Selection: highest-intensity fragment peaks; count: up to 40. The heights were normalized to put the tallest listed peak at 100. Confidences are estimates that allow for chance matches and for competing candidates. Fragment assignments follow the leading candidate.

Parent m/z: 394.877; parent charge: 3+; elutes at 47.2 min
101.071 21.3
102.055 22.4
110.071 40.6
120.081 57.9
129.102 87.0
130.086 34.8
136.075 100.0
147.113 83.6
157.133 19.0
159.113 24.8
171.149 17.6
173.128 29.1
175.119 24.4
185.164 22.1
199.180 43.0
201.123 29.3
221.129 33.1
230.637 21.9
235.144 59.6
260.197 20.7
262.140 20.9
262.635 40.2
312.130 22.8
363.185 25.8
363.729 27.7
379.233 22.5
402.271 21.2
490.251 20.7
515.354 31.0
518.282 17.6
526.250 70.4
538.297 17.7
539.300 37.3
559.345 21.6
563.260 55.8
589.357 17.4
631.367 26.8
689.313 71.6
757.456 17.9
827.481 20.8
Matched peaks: 147.113 y1 +K | 260.197 y2 +L | 518.282 y4 +EE | 631.367 y5 +L | 827.481 y7 +PV | 129.102 y1-H2O | 130.086 y1-NH3 | 102.055 E immonium | 110.071 H immonium
Peptide candidates:
#1 AM(ox)HPVLEELK, probability 0.99
PTMs: oxidation on M2 | Theoretical neutral mass: 1181.6114 Da | Intensity explained: 25% | Backbone bonds with an ion: 5 of 9 | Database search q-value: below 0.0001 | Measured neutral mass: 1181.609 Da | Residues the ladder does not order: A1-H3, P4-V5

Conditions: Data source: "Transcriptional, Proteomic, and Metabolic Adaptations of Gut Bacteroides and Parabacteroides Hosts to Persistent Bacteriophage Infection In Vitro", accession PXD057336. The digest was prepared with trypsin. Acquisition: HCD on Orbitrap Exploris 480.